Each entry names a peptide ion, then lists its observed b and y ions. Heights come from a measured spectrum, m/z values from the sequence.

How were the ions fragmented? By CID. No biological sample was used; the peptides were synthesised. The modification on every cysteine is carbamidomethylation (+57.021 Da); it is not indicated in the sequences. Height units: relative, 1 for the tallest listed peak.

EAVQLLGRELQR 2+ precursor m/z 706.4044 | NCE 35
1282.759;0.003 "y11"
1237.690;0.355 "b11"
1211.722;0.004 "y10"
1112.653;0.009 "y9"
1109.631;0.142 "b10"
996.547;0.296 "b9"
984.595;0.023 "y8"
871.511;0.055 "y7"
867.505;0.131 "b8"
758.427;0.063 "y6"
711.404;0.007 "b7"
701.405;0.002 "y5"
654.382;0.046 "b6"
641.883;1.000 "y11++"
619.349;0.014 "b11++"
606.365;0.064 "y10++"
556.830;0.062 "y9++"
555.319;0.029 "b10++"
545.304;0.176 "y4"
541.298;0.082 "b5"
492.801;0.074 "y8++"
436.259;0.024 "y7++"
434.256;0.019 "b8++"
428.214;0.063 "b4"
416.262;0.338 "y3"
379.717;0.027 "y6++"
303.178;0.041 "y2"
300.155;0.037 "b3"
201.087;0.016 "b2"

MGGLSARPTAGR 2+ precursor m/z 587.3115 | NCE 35
1042.575;0.008 "y11"
999.504;0.317 "b11"
985.554;0.005 "y10"
942.483;0.060 "b10"
928.532;0.006 "y9"
871.445;0.051 "b9"
815.448;0.088 "y8"
770.398;0.027 "b8"
728.416;0.035 "y7"
673.345;0.462 "b7"
657.379;0.049 "y6"
521.791;0.085 "y11++"
517.244;0.047 "b6"
501.278;1.000 "y5"
500.256;0.034 "b11++"
493.281;0.101 "y10++"
464.770;0.041 "y9++"
446.207;0.034 "b5"
436.226;0.015 "b9++"
408.228;0.056 "y8++"
404.225;0.039 "y4"
364.712;0.052 "y7++"
359.175;0.093 "b4"
337.176;0.002 "b7++"
329.193;0.038 "y6++"
303.178;0.035 "y3"
246.091;0.290 "b3"
232.140;0.021 "y2"
189.069;0.056 "b2"
175.119;0.048 "y1"

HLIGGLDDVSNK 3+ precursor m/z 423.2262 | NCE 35
1007.516;0.002 "b10"
920.484;0.004 "b9"
821.415;0.222 "b8"
790.394;0.007 "y7"
706.388;0.122 "b7"
677.310;0.370 "y6"
591.361;0.534 "b6"
562.283;0.415 "y5"
561.283;0.090 "b11++"
509.264;0.007 "y10++"
504.261;0.199 "b10++"
478.277;0.539 "b5"
460.745;0.589 "b9++"
447.256;0.389 "y4"
424.211;0.002 "y8++"
411.211;0.717 "b8++"
395.701;0.137 "y7++"
364.234;0.171 "b3"
353.698;0.411 "b7++"
348.188;1.000 "y3"
339.159;0.712 "y6++"
296.184;0.332 "b6++"
281.645;0.221 "y5++"
261.156;0.090 "y2"
251.150;0.032 "b2"
239.642;0.013 "b5++"
224.132;0.037 "y4++"
211.132;0.036 "b4++"
147.113;0.080 "y1"
131.081;0.006 "y2++"
126.079;0.003 "b2++"

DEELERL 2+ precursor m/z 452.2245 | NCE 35
788.415;0.001 "y6"
772.347;0.193 "b6"
659.372;1.000 "y5"
616.246;0.081 "b5"
530.330;0.634 "y4"
487.203;0.192 "b4"
417.246;0.472 "y3"
394.711;0.014 "y6++"
386.677;0.243 "b6++"
374.119;0.374 "b3"
330.190;0.020 "y5++"
288.203;0.182 "y2"
265.668;0.002 "y4++"
245.077;0.570 "b2"
132.102;0.017 "y1"

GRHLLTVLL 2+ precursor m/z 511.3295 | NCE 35
890.557;0.030 "b8"
808.529;0.009 "y7"
777.473;0.376 "b7"
678.405;0.066 "b6"
671.470;0.004 "y6"
577.357;0.154 "b5"
558.386;0.022 "y5"
482.819;0.048 "y8++"
464.273;0.048 "b4"
445.782;1.000 "b8++"
389.240;0.508 "b7++"
351.189;0.008 "b3"
344.254;0.024 "y3"
339.706;0.027 "b6++"
289.182;0.002 "b5++"
245.186;0.190 "y2"
214.130;0.010 "b2"

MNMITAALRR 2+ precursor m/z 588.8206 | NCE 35
1045.594;0.011 "y9"
1002.522;1.000 "b9"
931.551;0.059 "y8"
846.421;0.034 "b8"
800.510;0.098 "y7"
733.337;0.105 "b7"
687.426;0.215 "y6"
662.300;0.042 "b6"
591.263;0.014 "b5"
523.300;0.168 "y9++"
515.341;0.193 "y4"
490.215;0.072 "b4"
466.279;0.180 "y8++"
444.304;0.180 "y3"
400.759;0.105 "y7++"
377.131;0.268 "b3"
344.217;0.055 "y6++"
331.220;0.103 "y2"
246.091;0.339 "b2"
175.119;0.477 "y1"

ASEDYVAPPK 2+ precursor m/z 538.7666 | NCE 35
1005.489;0.013 "y9"
930.420;0.009 "b9"
918.457;0.184 "y8"
833.368;0.024 "b8"
789.414;0.151 "y7"
736.315;0.638 "b7"
674.387;0.092 "y6"
665.278;0.139 "b6"
566.209;0.061 "b5"
511.324;0.123 "y5"
503.248;0.060 "y9++"
459.732;0.072 "y8++"
412.255;0.257 "y4"
403.146;0.050 "b4"
395.211;0.002 "y7++"
341.218;1.000 "y3"
337.697;0.001 "y6++"
288.119;0.010 "b3"
244.166;0.050 "y2"
159.076;0.011 "b2"